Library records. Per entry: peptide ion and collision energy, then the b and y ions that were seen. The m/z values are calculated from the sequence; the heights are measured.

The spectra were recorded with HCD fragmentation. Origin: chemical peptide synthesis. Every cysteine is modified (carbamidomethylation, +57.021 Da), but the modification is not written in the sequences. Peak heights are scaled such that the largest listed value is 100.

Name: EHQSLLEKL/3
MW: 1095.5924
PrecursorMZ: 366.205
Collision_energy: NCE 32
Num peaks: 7
132.102 28 y1
260.197 81 y2
267.109 100 b2
389.239 58 y3
395.167 46 b3
482.199 55 b4
502.324 56 y4

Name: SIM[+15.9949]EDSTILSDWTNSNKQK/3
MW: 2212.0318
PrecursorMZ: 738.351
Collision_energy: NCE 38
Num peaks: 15
147.113 87 y1
201.123 100 b2
275.171 22 y2
348.159 29 b3
403.266 28 y3
503.259 8 y8++
517.309 22 y4
592.228 8 b5
660.831 19 y11++
718.384 71 y6
819.432 80 y7
1005.511 45 y8
1120.538 33 y9
1207.570 77 y10
1320.654 45 y11

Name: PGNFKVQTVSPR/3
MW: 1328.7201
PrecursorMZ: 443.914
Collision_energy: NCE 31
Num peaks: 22
155.081 20 b2
175.119 12 y1
269.124 25 b3
272.172 18 y2
272.648 3 b5++
322.182 6 b6++
359.204 49 y3
416.193 21 b4
457.775 24 y8++
458.272 49 y4
531.309 15 y9++
544.288 11 b5
559.320 88 y5
588.330 11 y10++
616.841 56 y11++
643.356 5 b6
687.378 100 y6
771.415 2 b7
786.447 93 y7
872.462 1 b8
914.542 22 y8
1061.610 4 y9

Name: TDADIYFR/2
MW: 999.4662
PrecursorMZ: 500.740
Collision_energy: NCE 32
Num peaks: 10
175.119 55 y1
217.082 96 b2
288.119 13 b3
322.187 11 y2
403.146 15 b4
485.251 54 y3
598.335 56 y4
713.362 61 y5
784.399 100 y6
899.426 34 y7

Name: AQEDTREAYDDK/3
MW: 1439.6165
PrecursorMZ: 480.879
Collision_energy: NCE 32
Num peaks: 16
147.113 21 y1
189.087 2 y3++
200.103 29 b2
262.140 58 y2
329.146 3 b3
377.167 8 y3
444.173 1 b4
451.204 11 b8++
499.233 61 y8++
540.230 7 y4
556.746 24 y9++
611.267 5 y5
621.268 100 y10++
685.297 14 y11++
740.310 2 y6
1112.485 1 y9

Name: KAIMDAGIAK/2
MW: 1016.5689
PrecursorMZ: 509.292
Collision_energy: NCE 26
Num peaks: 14
147.113 31 y1
200.139 15 b2
218.150 24 y2
313.223 11 b3
436.239 23 b9++
459.293 25 y5
559.291 14 b5
574.320 17 y6
687.349 12 b7
705.360 54 y7
800.433 15 b8
818.444 86 y8
871.471 18 b9
889.481 100 y9

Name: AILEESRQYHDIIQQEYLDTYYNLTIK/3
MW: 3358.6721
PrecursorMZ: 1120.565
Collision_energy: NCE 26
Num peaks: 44
147.113 8 y1
185.128 7 b2
260.197 10 y2
298.213 3 b3
361.245 20 y3
427.255 2 b4
474.329 8 y4
556.298 2 b5
588.372 11 y5
614.309 11 b10++
671.823 100 b11++
728.365 82 b12++
751.435 13 y6
784.907 49 b13++
799.431 4 b7
832.414 2 y13++
848.936 46 b14++
896.444 2 y14++
912.966 33 b15++
914.498 14 y7
927.489 6 b8
977.487 50 b16++
1015.546 24 y8
1059.019 28 b17++
1090.553 17 b9
1115.561 73 b18++
1130.573 36 y9
1135.571 5 y18++
1173.074 10 b19++
1223.598 5 b20++
1227.612 8 b10
1243.657 25 y10
1305.130 5 b21++
1342.639 10 b11
1386.661 4 b22++
1406.720 25 y11
1443.683 2 b23++
1455.723 7 b12
1500.225 3 b24++
1535.763 16 y12
1568.807 10 b13
1663.821 11 y13
1696.865 3 b14
1904.964 2 y15

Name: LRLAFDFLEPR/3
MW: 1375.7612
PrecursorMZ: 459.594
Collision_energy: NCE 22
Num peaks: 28
136.589 1 y2++
175.119 4 y1
201.111 1 y3++
227.660 1 b4++
257.653 18 y4++
270.192 4 b2
272.172 82 y2
301.195 3 b5++
331.187 25 y5++
358.708 25 b6++
383.277 2 b3
388.701 2 y6++
401.214 100 y3
432.242 18 b7++
454.314 23 b4
462.235 1 y7++
488.784 5 b8++
514.298 99 y4
553.306 2 b9++
601.382 18 b5
632.346 2 y10++
661.367 24 y5
716.409 81 b6
776.394 9 y6
863.477 49 b7
923.462 1 y7
976.561 4 b8
1105.604 1 b9

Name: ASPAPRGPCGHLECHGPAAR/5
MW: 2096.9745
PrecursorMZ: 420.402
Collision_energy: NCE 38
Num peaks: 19
159.076 28 b2
175.119 43 y1
207.627 10 y4++
246.156 11 y2
304.667 14 y6++
317.193 31 y3
384.682 10 y7++
414.246 58 y4
424.219 10 b5
449.203 14 y8++
471.267 100 y5
505.745 9 y9++
591.279 10 y16+++
608.326 25 y6
614.958 6 y17+++
618.283 4 b18+++
768.357 24 y7
897.400 21 y8
1010.484 11 y9

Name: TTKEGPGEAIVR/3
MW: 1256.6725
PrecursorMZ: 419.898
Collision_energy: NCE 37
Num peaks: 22
175.119 62 y1
194.139 2 y3++
203.103 9 b2
229.658 1 y4++
274.187 61 y2
331.198 2 b3
336.172 1 b7++
371.216 4 y7++
387.271 55 y3
458.309 100 y4
460.240 4 b4
517.262 17 b5
528.296 7 y10++
542.288 1 b11++
578.820 1 y11++
587.351 22 y5
644.373 48 y6
671.336 4 b7
741.425 17 y7
798.447 45 y8
871.416 1 b9
927.489 33 y9

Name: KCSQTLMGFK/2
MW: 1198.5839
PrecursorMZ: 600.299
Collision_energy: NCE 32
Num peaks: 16
147.113 76 y1
289.133 20 b2
294.181 19 y2
351.203 45 y3
482.243 38 y4
536.252 8 y9++
595.327 18 y5
605.271 5 b5
696.375 24 y6
718.355 15 b6
824.433 10 y7
849.396 12 b7
906.417 16 b8
911.466 83 y8
1053.486 21 b9
1071.496 100 y9